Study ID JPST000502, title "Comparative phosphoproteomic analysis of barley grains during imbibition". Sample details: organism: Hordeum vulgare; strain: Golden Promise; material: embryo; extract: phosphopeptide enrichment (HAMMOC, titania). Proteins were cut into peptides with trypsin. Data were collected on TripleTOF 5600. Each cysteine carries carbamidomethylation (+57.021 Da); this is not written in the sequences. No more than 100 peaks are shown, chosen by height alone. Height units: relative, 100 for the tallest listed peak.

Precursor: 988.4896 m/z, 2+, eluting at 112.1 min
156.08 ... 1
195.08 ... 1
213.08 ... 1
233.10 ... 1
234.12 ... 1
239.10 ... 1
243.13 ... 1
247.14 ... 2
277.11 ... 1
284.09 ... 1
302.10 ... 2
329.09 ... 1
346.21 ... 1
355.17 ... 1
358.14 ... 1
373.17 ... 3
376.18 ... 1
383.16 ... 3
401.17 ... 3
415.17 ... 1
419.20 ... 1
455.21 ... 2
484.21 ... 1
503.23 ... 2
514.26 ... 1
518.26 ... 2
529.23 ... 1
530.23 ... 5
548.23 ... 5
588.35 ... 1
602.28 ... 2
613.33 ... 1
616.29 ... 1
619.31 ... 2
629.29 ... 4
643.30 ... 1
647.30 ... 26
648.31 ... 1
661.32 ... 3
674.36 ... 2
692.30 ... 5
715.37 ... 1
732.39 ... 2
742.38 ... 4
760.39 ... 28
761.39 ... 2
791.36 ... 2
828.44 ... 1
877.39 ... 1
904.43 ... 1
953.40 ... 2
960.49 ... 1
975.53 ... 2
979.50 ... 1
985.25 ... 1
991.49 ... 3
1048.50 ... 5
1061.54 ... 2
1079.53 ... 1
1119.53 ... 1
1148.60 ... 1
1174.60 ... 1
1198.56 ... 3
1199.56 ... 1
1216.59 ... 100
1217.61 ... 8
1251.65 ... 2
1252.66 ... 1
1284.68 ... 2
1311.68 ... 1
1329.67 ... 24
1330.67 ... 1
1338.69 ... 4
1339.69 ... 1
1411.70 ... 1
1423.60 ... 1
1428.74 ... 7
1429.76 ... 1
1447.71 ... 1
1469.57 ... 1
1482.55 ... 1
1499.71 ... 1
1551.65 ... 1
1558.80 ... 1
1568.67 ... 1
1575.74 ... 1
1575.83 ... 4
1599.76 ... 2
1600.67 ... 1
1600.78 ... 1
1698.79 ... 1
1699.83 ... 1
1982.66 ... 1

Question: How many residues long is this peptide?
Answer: 19 residues long.

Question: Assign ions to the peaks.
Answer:
| m/z | ion |
|---|---|
| 529.23 | y_5 |
| 692.30 | y_6 |
| 791.36 | y_7 |
| 904.43 | y_8 |
| 991.49 | y_9 |
| 1048.50 | y_10 |
| 1119.53 | y_11 |
| 1216.59 | y_12 |
| 1329.67 | y_13 |
| 1428.74 | y_14 |
| 1575.83 | y_15 |
| 302.10 | b_3 |
| 401.17 | b_4 |
| 548.23 | b_5 |
| 647.30 | b_6 |
| 760.39 | b_7 |
| 1284.68 | b_13 |
| 1198.56 | y_12-H2O |
| 1311.68 | y_13-H2O |
| 1411.70 | y_14-NH3 |
| 1558.80 | y_15-NH3 |
| 284.09 | b_3-H2O |
| 383.16 | b_4-H2O |
| 530.23 | b_5-H2O |
| 629.29 | b_6-H2O |
| 742.38 | b_7-H2O |
| 373.17 | a_4 |
| 619.31 | a_6 |
| 732.39 | a_7 |
| 979.50 | prec-H2O(2+) |
| 247.14 | internal VF |
| 346.21 | internal VFV |
| 648.31 | b_6 M+1 |
| 761.39 | b_7 M+1 |
| 1199.56 | y_12-H2O M+1 |
| 1330.67 | y_13 M+1 |

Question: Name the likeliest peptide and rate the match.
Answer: EGDVFVIPAGSIVYSANTH
Probability correct: 0.99